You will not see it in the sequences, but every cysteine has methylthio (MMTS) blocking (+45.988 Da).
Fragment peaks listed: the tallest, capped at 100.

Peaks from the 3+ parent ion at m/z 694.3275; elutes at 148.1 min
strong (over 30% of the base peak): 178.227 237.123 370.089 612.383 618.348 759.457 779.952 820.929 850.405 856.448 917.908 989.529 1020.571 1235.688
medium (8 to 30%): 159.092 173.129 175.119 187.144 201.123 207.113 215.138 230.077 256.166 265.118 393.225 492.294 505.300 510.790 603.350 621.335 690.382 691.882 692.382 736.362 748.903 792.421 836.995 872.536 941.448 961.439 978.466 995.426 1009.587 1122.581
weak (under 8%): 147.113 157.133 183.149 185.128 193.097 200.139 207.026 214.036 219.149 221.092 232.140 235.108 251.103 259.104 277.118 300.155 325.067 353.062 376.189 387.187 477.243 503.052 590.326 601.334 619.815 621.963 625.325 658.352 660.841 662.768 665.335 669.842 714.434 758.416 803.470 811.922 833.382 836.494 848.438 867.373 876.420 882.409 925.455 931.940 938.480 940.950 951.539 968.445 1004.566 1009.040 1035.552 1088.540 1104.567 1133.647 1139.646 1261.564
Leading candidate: CGYAGSNFPEHIFPALVGR
Certainty: near certain
Elemental formula: C94H137N25O25S2
Theoretical neutral mass: 2079.9659 Da
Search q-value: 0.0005
Order taken from the database: C1-G2, P9-E10, P14-V17
Assigned peaks: y1+ at 175.119, b2+ at 207.026, y2+ at 232.140, int(GSN) at 259.104, b3+ at 370.089, int(PEHI) at 477.243, y9++ at 505.300, y6+ at 612.383, y11++ at 618.348, y12++ at 691.882, y12++ M+1 at 692.382, y13++ at 748.903, y7+ at 759.457, y14++ at 792.421, y15-H2O++ at 811.922, y15++ at 820.929, y16++ at 856.448, b16-NH3++ at 867.373, y8+ at 872.536, y9+ at 1009.587, y11+ at 1235.688

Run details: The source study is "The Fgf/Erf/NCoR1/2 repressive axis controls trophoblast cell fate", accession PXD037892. Sample species: Mus musculus. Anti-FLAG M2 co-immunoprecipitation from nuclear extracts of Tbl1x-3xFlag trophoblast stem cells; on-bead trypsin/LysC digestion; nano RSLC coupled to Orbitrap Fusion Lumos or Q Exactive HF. Protease: trypsin. Fragmentation = HCD.